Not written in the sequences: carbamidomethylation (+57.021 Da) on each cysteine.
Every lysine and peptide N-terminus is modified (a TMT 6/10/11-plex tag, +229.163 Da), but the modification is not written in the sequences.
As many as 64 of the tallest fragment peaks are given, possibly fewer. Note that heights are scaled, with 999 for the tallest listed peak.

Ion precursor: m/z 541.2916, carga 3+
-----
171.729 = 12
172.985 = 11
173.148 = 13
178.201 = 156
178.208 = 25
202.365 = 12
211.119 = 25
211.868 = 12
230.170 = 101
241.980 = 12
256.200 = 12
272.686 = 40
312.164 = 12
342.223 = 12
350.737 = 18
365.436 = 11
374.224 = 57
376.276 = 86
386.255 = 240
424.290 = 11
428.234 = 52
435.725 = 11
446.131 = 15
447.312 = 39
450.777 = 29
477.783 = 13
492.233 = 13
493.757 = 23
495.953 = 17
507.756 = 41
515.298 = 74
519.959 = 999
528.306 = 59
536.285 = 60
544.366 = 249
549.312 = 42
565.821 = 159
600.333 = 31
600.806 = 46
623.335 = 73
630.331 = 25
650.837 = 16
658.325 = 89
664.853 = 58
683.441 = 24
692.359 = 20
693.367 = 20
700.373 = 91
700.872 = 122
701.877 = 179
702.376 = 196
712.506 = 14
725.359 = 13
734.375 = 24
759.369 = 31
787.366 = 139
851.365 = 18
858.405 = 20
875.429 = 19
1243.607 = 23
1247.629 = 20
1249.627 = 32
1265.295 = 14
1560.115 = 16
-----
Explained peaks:
376.276	y1
447.312	y2
544.366	y3
272.686	y3^2
350.737	y4^2
386.255	y5^2
450.777	y6^2
515.298	y7^2
565.821	y8^2
623.335	y9^2
492.233	b2
851.365	b5
683.441	y4-17
342.223	y4-17^2
428.234	b2-64
658.325	b4-64
787.366	b5-64
858.405	b6-64
519.959	precursor-64^3
230.170	cleaved tag
Peptide: M[Oxidation]DTEEARPAK - very strong, 99%
Precursor error: -1.1 ppm | Matched intensity: 60% | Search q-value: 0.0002 | From protein: RNA-binding protein PNO1 (Pno1, Q9CPS7) | Protein's organism: Mus musculus | Stretches of unproven order: none

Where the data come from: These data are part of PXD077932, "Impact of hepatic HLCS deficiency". Derived from Mus musculus. Recorded for this sample: run type: fraction series; material: liver; genotype: Hlcs floxed; time: 24 h fasted; tmt mix: eGFP-injected control and iCre-injected Hlcs liver knockout; fraction: 11. enzyme=trypsin. The instrument was Orbitrap Fusion Lumos, and the fragmentation method was HCD.